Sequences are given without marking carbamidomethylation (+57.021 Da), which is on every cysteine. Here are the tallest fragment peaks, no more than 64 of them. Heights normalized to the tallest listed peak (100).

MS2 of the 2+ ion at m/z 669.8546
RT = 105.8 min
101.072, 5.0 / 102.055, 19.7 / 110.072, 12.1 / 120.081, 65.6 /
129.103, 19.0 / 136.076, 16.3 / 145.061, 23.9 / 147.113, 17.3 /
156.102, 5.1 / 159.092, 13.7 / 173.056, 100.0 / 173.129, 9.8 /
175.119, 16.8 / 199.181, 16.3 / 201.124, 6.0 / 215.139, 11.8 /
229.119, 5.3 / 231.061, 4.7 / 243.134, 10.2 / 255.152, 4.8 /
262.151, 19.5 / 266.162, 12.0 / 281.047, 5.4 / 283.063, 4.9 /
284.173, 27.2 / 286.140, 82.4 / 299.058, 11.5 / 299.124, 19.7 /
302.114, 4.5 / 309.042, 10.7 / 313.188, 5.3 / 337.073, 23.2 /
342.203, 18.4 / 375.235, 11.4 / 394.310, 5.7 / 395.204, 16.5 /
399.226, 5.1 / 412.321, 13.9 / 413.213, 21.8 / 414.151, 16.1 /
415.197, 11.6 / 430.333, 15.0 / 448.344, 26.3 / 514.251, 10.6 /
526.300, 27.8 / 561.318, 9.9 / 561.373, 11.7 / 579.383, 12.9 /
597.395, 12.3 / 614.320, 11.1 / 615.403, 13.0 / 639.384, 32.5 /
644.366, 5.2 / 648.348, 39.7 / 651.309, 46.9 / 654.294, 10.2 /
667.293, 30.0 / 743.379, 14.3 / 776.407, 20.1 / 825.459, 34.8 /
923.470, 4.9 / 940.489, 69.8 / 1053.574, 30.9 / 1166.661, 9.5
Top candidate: (carb)-ELIDWLIEHK
Certainty: high, 99%
Mods: carbamylation on the N-terminus
Chemical formula: C62H95N15O18
Monoisotopic mass: 1337.6980 Da
Error: -2.5 ppm
Matched intensity: 54%
Protein: DEP domain-containing mTOR-interacting protein (DEPTOR, Q8TB45)
Position in protein: 68-77
Order not fixed by the main ion series: none
What each peak is: 102.055: immonium E; 110.072: immonium H; 129.103: y1-H2O; 145.061: a1; 147.113: y1; 159.092: immonium W; 173.056: b1; 201.124: internal-ID-CO; 215.139: internal-IE-CO; 229.119: internal-ID; 243.134: internal-IE; 266.162: y2-H2O; 284.173: y2; 286.140: b2; 302.114: internal-DW; 342.203: internal-LID; 395.204: y3-H2O; 399.226: b3; 413.213: y3; 415.197: internal-IDW; 514.251: b4; 526.300: y4; 639.384: y5; 825.459: y6; 923.470: y7-NH3; 940.489: y7; 1053.574: y8; 1166.661: y9

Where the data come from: Species: Homo sapiens. The sample: material: kidney tissue; method: LC-MS/MS, Q Exactive HF. Digestion was done with trypsin. Fragmentation used: HCD.